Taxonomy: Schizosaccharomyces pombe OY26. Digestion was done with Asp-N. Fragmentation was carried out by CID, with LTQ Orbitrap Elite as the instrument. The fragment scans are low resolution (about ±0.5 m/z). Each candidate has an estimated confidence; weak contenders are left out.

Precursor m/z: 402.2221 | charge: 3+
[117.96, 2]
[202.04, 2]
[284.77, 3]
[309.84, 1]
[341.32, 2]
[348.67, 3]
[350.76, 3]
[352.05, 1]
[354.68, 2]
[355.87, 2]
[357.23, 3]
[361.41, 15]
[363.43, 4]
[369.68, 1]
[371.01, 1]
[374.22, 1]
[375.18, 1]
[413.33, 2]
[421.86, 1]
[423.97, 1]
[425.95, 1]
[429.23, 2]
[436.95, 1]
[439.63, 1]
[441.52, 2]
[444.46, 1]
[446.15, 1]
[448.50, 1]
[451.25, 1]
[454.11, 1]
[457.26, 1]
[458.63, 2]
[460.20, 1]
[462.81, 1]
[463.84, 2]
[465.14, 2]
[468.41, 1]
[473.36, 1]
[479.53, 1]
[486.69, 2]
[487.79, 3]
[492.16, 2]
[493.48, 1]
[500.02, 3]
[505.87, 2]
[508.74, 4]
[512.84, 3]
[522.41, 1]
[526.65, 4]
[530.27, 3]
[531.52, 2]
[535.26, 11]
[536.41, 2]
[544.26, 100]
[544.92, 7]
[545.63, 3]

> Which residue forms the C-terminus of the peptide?
Valine, i.e. V.

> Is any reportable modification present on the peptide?
Negative.

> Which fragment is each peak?
y9^2+: 487.79
b9^2+: 508.74
b10^2+: 544.26
b10-H2O^2+: 535.26

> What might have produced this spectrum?
#1 DDKIRTISSAV	almost certain, 99%

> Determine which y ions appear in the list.
y9.

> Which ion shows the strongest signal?
The peak at m/z 544.26 is the ion b10^2+, which here means the first 10 residues (DDKIRTISSA), charge 2+.